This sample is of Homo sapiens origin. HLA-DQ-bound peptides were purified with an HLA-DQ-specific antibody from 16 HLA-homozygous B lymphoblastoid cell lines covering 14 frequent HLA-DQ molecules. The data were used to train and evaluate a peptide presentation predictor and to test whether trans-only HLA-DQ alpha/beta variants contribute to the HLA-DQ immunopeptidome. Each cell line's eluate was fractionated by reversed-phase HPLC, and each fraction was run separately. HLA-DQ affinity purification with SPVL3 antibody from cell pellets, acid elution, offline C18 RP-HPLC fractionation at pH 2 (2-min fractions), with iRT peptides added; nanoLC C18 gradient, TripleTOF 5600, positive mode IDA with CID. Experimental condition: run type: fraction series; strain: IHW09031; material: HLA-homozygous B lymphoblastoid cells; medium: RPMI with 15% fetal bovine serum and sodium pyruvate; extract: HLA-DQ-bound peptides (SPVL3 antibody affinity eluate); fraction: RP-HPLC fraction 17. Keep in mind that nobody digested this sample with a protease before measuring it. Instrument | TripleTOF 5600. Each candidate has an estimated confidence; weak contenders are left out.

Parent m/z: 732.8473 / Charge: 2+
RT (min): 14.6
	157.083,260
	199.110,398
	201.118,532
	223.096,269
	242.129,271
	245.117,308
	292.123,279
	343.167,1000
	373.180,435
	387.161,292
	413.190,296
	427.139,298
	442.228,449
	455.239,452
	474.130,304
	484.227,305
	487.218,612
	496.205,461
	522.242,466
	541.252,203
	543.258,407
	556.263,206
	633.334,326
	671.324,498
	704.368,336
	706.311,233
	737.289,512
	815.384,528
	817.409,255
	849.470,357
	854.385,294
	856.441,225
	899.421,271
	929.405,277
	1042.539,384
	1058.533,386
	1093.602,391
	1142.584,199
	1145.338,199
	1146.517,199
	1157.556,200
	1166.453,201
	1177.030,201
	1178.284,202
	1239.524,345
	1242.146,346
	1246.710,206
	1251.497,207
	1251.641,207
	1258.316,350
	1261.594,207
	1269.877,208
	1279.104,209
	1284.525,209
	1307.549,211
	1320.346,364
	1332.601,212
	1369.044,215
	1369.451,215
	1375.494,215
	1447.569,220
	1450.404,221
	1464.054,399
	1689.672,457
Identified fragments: 522.242 = y5, 343.167 = b3 +DIN, 442.228 = b4 +V, 556.263 = b6 +GG, 1042.539 = b11, 1157.556 = b12 +D, 1332.601 = y14-NH3, 854.385 = b9-H2O, 201.118 = a2
Proposed sequence: DINVGGTNTAVDTTS, 90%
Mods: none; Chemical formula: C58H97N17O27; Calculated monoisotopic mass: 1463.6740 Da; Intensity explained: 18%; Backbone bonds with an ion: 6 of 14; Protein's organism: Homo sapiens